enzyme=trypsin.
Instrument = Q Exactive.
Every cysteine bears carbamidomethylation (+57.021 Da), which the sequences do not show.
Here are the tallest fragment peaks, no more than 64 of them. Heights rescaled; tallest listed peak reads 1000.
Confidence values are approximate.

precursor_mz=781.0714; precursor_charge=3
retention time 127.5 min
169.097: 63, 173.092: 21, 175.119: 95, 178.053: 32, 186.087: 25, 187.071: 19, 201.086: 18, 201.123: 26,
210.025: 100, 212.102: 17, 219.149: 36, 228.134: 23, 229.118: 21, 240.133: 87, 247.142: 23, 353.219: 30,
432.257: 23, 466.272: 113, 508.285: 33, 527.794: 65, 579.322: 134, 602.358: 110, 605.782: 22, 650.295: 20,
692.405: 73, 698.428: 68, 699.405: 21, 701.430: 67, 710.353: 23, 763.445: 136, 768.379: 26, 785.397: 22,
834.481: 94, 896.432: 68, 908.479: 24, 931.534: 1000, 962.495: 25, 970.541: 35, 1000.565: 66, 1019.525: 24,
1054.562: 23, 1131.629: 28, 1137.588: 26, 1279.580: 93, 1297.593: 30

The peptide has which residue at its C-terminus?
Residue: arginine (R).

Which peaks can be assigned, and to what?
169.10 = internal PA, 175.12 = y1, 186.09 = internal QG, 201.12 = internal SI, 219.15 = a2, 240.13 = internal PAA, 247.14 = b2, 353.22 = internal IPAA, 466.27 = y9++, 508.29 = y4, 579.32 = y5, 605.78 = b10++, 692.41 = y6, 763.45 = y7, 768.38 = b6, 834.48 = y8, 896.43 = b7, 931.53 = y9, 1279.58 = b11-H2O, 1297.59 = b11

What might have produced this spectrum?
FVKDFMQGQESIPAAIAAYVR, probability 99%

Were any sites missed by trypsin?
Missed after K3; count 1.

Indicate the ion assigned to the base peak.
The signal at m/z 931.534 corresponds to y9, namely the last 9 residues (PAAIAAYVR), charge 1+.

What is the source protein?
3-methyl-2-oxobutanoate hydroxymethyltransferase 2 (panB2, Q9HV70), residues 230 to 250.